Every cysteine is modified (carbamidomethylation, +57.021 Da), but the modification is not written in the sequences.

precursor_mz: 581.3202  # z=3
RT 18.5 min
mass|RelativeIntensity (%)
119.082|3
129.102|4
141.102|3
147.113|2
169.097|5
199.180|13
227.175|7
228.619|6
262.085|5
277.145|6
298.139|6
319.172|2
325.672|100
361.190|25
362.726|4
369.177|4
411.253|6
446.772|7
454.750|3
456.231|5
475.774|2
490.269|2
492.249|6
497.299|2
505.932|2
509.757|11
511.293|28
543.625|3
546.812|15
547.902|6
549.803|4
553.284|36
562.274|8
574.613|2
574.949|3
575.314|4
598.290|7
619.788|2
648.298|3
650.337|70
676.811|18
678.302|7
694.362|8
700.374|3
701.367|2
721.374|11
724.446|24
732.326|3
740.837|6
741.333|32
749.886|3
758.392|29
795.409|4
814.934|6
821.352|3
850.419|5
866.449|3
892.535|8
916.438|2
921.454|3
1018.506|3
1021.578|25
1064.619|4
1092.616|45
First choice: LLQARAAPAEAPPHSGR 0.99
Modifications: none | Intensity explained: 78% | Neutral mass: 1740.939 Da | Order taken from the database: A4-A7, S15-R17
Labelled peaks: 319.172: y3 | 456.231: y4 | 228.619: y4²⁺ | 553.284: y5 | 277.145: y5²⁺ | 650.337: y6 | 325.672: y6²⁺ | 721.374: y7 | 361.190: y7²⁺ | 850.419: y8 | 921.454: y9 | 1018.506: y10 | 509.757: y10²⁺ | 694.362: y14²⁺ | 758.392: y15²⁺ | 505.932: y15³⁺ | 814.934: y16²⁺ | 543.625: y16³⁺ | 227.175: b2 | 724.446: b7 | 362.726: b7²⁺ | 411.253: b8²⁺ | 892.535: b9 | 446.772: b9²⁺ | 1021.578: b10 | 511.293: b10²⁺ | 1092.616: b11 | 546.812: b11²⁺ | 749.886: y15-NH3²⁺ | 199.180: a2 | 1064.619: a11 | 575.314: p-H2O³⁺ | 141.102: int AP-CO | 169.097: int AP | 298.139: int PAE | 369.177: int APAE

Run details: Recorded for this sample: run type: standard. Fragmentation was done with HCD. The peptides are synthetic standards.